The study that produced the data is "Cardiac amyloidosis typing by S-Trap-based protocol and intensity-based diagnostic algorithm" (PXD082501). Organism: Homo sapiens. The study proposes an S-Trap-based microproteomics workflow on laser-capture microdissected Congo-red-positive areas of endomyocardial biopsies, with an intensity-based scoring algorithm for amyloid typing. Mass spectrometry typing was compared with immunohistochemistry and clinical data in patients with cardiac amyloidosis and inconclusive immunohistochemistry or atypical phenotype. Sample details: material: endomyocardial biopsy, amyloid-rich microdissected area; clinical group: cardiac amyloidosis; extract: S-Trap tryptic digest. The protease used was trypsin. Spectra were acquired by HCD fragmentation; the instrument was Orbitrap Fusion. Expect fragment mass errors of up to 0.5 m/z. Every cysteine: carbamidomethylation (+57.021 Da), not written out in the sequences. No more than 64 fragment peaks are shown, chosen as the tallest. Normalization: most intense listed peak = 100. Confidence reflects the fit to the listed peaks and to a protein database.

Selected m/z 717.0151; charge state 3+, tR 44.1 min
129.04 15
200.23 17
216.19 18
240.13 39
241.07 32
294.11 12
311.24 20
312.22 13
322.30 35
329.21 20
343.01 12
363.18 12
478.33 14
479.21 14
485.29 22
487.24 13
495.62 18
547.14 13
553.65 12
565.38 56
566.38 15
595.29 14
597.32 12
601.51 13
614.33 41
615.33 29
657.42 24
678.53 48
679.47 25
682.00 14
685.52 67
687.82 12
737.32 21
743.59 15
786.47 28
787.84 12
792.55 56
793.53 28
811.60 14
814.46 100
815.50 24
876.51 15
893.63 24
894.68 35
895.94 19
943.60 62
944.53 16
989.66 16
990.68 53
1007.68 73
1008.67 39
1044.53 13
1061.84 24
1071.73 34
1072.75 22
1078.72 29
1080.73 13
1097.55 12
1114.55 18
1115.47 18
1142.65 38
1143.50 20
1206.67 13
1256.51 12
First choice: RQAEEAEEQANTNLSK(fo)FR
How sure: 90%
Modified residues: formylation on K16 | Molecular formula: C88H141N29O34 | Calculated monoisotopic mass: 2148.0196 Da | Explained intensity: 61% | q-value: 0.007
Interpreted peaks:
- 322.30: y2+
- 478.33: y3+
- 565.38: y4+
- 678.53: y5+
- 792.55: y6+
- 893.63: y7+
- 1007.68: y8+
- 1078.72: y9+
- 1206.67: y10+
- 485.29: b4+
- 614.33: b5+
- 685.52: b6+
- 814.46: b7+
- 943.60: b8+
- 1071.73: b9+
- 1142.65: b10+
- 989.66: y8-H2O+
- 990.68: y8-NH3+
- 657.42: a6+
- 786.47: a7+
- 566.38: y4+ isotope
- 793.53: y6+ isotope
- 815.50: b7+ isotope
- 944.53: b8+ isotope
- 1008.67: y8+ isotope
- 1072.75: b9+ isotope
- 1143.50: b10+ isotope